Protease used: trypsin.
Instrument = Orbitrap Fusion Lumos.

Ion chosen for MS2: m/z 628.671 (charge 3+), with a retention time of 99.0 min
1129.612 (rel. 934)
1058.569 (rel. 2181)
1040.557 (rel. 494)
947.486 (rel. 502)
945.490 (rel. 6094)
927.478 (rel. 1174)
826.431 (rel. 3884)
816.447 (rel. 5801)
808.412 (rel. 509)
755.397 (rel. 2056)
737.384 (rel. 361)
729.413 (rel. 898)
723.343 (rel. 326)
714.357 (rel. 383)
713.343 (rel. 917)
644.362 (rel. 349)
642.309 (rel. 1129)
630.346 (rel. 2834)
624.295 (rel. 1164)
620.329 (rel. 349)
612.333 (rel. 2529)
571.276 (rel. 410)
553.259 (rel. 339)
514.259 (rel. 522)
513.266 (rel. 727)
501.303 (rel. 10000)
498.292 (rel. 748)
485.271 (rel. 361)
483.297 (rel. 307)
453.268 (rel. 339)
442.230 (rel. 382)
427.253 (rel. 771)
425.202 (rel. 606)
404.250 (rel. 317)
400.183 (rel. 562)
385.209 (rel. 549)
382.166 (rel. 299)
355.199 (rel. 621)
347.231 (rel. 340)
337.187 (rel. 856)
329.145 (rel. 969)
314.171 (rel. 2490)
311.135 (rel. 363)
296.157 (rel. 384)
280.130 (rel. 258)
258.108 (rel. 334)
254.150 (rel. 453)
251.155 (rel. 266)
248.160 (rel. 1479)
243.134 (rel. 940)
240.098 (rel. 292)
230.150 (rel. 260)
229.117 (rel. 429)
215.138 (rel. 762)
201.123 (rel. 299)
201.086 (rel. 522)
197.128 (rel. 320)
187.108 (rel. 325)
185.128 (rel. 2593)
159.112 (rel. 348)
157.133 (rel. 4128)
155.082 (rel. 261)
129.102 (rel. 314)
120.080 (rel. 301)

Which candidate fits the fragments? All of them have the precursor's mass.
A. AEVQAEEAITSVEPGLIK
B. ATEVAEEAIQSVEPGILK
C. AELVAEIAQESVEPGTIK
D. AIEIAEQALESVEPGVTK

The answer is D, AIEIAEQALESVEPGVTK. Matched b and y ions: 1 for A, 0 for B, 3 for C and 17 for D.

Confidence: 99%
Peak annotations: {"248.160": "y2", "347.231": "y3", "404.250": "y4", "501.303": "y5", "251.155": "y5++", "630.346": "y6", "729.413": "y7", "816.447": "y8", "945.490": "y9", "1058.569": "y10", "1129.612": "y11", "185.128": "b2", "314.171": "b3", "427.253": "b4", "498.292": "b5", "755.397": "b7", "826.431": "b8", "129.102": "y1-H2O", "230.150": "y2-H2O", "483.297": "y5-H2O", "612.333": "y6-H2O", "927.478": "y9-H2O", "1040.557": "y10-H2O", "620.329": "y12-H2O++", "296.157": "b3-H2O", "737.384": "b7-H2O", "808.412": "b8-H2O", "157.133": "a2", "155.082": "int. PG", "159.112": "int. SV-CO", "187.108": "int. SV", "201.086": "int. AE", "201.123": "int. VT", "215.138": "int. IE-CO", "229.117": "int. VE", "240.098": "int. EQ-H2O", "243.134": "int. IE", "254.150": "int. PGV", "258.108": "int. EQ", "311.135": "int. AEQ-H2O", "329.145": "int. AEQ", "355.199": "int. PGVT", "400.183": "int. AEQA", "442.230": "int. IAEQ"}